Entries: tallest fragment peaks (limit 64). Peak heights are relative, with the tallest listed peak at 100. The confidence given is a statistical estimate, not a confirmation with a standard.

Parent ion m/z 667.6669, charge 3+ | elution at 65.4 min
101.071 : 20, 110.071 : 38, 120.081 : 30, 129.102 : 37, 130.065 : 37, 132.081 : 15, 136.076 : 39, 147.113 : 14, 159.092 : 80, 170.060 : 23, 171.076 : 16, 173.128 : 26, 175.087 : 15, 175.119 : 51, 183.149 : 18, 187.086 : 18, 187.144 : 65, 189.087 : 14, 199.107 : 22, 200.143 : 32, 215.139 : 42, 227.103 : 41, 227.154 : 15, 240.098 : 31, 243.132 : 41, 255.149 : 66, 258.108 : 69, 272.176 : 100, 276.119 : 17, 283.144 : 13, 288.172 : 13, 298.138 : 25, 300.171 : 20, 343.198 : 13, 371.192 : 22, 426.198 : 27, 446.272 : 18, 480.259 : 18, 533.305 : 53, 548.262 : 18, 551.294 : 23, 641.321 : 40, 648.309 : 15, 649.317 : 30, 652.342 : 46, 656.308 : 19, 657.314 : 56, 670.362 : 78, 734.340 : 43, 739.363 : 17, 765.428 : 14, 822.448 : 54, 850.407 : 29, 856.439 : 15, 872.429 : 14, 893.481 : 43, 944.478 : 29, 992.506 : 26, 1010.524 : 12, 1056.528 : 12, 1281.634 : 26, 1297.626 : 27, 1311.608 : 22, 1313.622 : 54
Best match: not identified

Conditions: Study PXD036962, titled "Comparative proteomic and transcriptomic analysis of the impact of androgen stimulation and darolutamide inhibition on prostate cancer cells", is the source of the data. Sampled organism(s): Homo sapiens. Sample conditions: strain: VCaP; material: prostate cancer cell line. Cleaved with trypsin. Instrument: Q Exactive Plus (fragmentation by HCD).